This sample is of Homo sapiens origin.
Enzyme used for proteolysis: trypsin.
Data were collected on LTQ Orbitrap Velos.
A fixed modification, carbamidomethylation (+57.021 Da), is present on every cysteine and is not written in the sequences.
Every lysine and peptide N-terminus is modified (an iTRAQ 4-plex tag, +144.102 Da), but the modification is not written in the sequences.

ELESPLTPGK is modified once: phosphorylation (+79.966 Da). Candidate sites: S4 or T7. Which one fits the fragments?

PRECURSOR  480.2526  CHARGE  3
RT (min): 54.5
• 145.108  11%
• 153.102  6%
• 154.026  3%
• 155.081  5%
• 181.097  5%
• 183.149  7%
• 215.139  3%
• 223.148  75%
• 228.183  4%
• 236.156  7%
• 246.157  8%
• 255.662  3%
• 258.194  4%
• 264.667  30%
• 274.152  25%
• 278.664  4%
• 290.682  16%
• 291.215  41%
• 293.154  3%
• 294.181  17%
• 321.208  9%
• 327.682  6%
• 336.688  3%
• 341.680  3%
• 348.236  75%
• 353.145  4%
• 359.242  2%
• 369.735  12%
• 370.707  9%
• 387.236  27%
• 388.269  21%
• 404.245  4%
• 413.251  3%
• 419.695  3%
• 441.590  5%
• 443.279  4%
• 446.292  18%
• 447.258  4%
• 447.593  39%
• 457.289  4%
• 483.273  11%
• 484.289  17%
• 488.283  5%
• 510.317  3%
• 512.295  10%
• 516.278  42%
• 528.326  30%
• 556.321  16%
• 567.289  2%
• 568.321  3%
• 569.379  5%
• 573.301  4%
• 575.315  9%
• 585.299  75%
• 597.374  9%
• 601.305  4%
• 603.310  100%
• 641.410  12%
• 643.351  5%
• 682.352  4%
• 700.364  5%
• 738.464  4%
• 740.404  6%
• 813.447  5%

The ion evidence from b(4) at 603.310, b(5) at 700.364 and b(6) at 813.447 matches a modified T7 and not a modification on S4. Assigned site T7: ELESPLT(ph)PGK.

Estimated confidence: confident
Peak identities:
m/z 603.31: b(4)
m/z 223.15: y(3)^2
m/z 348.24: y(2)
m/z 585.30: b(4)-H2O
m/z 516.28: b(3)
m/z 291.22: y(1)
m/z 447.59: prec-H3PO4^3
m/z 528.33: y(4)-H3PO4
m/z 264.67: y(4)-H3PO4^2
m/z 387.24: b(2)
m/z 274.15: b(1)
m/z 641.41: y(5)-H3PO4
m/z 369.74: y(6)-H3PO4^2
m/z 145.11: cleaved tag
m/z 321.21: y(5)-H3PO4^2
m/z 575.32: a(4)
m/z 246.16: a(1)
m/z 488.28: a(3)
m/z 700.36: b(5)
m/z 155.08: int PG
m/z 813.45: b(6)
m/z 682.35: b(5)-H2O
m/z 738.46: y(6)-H3PO4
m/z 413.25: y(7)-H3PO4^2
m/z 359.24: a(2)